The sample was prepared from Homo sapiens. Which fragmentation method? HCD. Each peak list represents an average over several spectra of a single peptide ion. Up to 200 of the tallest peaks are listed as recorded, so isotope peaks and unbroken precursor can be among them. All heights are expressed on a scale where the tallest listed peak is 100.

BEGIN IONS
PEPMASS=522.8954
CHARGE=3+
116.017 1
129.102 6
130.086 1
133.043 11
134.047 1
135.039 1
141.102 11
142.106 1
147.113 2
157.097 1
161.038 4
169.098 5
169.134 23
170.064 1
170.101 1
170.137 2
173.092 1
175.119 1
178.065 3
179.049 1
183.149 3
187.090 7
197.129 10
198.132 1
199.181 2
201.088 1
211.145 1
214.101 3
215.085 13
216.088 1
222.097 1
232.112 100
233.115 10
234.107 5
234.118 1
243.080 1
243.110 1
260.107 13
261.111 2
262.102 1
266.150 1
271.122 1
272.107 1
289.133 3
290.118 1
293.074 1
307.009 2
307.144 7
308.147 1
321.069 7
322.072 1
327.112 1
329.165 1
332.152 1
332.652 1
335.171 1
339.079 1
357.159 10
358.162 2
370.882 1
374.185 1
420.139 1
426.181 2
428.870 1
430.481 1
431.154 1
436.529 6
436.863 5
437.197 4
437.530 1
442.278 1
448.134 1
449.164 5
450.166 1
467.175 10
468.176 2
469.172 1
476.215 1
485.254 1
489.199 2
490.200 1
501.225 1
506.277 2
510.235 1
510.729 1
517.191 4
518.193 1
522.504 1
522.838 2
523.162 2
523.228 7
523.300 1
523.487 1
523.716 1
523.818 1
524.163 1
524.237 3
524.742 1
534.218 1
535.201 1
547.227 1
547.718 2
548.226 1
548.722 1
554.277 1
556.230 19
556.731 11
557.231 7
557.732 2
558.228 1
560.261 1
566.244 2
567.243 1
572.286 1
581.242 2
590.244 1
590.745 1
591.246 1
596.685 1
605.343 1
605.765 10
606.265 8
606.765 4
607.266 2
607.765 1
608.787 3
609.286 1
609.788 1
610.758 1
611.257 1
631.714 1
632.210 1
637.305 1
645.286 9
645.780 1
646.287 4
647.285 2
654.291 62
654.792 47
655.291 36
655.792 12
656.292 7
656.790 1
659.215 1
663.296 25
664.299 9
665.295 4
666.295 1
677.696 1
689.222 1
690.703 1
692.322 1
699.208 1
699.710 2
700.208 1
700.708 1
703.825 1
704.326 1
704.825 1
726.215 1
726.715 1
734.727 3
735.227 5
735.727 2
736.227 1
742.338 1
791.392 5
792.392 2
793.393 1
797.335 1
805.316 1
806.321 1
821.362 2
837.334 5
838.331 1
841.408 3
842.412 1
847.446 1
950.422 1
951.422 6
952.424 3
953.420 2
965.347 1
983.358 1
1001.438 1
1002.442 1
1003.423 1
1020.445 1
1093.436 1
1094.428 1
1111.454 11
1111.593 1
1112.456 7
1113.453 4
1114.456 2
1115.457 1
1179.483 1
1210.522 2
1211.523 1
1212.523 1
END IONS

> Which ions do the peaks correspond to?
- y1, 147.113
- y2, 307.144
- y3, 467.175
- y4, 566.244
- y5, 663.296
- y5++, 332.152
- y6, 791.392
- y7, 951.422
- y7++, 476.215
- y8, 1111.454
- y8++, 556.230
- y9, 1210.522
- y9++, 605.765
- y10++, 654.291
- y10+++, 436.529
- y11++, 703.825
- b2, 260.107
- b3, 357.159
- b8, 1001.438
- b8++, 501.225
- y1-H2O, 129.102
- y1-NH3, 130.086
- y2-H2O, 289.133
- y2-NH3, 290.118
- y3-H2O, 449.164
- y4-H2O, 548.226
- y8-NH3, 1094.428
- y8-NH3++, 547.718
- a1, 133.043
- a2, 232.112
- a3, 329.165
- int(VP-CO), 169.134
- int(VP), 197.129
- int(C[Carbamidomethyl]C[Carbamidomethyl]-CO), 293.074
- int(C[Carbamidomethyl]C[Carbamidomethyl]), 321.069
- int(VC[Carbamidomethyl]C[Carbamidomethyl]), 420.139
- int(C[Carbamidomethyl]KPV), 485.254
- int(PVC[Carbamidomethyl]C[Carbamidomethyl]), 517.191
- int(PVC[Carbamidomethyl]C[Carbamidomethyl]K), 645.286
- int(PVC[Carbamidomethyl]C[Carbamidomethyl]KP), 742.338
- a1 isotope, 134.047
- int(VP-CO) isotope, 170.137
- int(VP) isotope, 198.132
- a2 isotope, 233.115
- a2 2nd isotope, 234.118
- b2 isotope, 261.111
- y2 isotope, 308.147
- int(C[Carbamidomethyl]C[Carbamidomethyl]) isotope, 322.072
- y5++ isotope, 332.652
- b3 isotope, 358.162
- y10+++ isotope, 436.863
- y10+++ 2nd isotope, 437.197
- y10+++ 3rd isotope, 437.530
- y3-H2O isotope, 450.166
- y3 isotope, 468.176
- y3 2nd isotope, 469.172
- int(PVC[Carbamidomethyl]C[Carbamidomethyl]) isotope, 518.193
- y8++ isotope, 556.731
- y8++ 2nd isotope, 557.231
- y8++ 3rd isotope, 557.732
- y4 isotope, 567.243
- y9++ isotope, 606.265
- y9++ 2nd isotope, 606.765
- y9++ 3rd isotope, 607.266
- int(PVC[Carbamidomethyl]C[Carbamidomethyl]K) isotope, 646.287
- int(PVC[Carbamidomethyl]C[Carbamidomethyl]K) 2nd isotope, 647.285
- y10++ isotope, 654.792
- y10++ 2nd isotope, 655.291
- y10++ 3rd isotope, 655.792
- y5 isotope, 664.299
- y5 2nd isotope, 665.295
- y5 3rd isotope, 666.295
- y11++ isotope, 704.326
- y11++ 2nd isotope, 704.825
- y6 isotope, 792.392
- y6 2nd isotope, 793.393
- y7 isotope, 952.424
- y7 2nd isotope, 953.420
- b8 isotope, 1002.442
- y8 isotope, 1112.456
- y8 2nd isotope, 1113.453
- y8 3rd isotope, 1114.456
- y9 isotope, 1211.523
- y9 2nd isotope, 1212.523

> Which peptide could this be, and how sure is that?
1. C[Carbamidomethyl]VPVC[Carbamidomethyl]C[Carbamidomethyl]KPVC[Carbamidomethyl]C[Carbamidomethyl]K (0.99)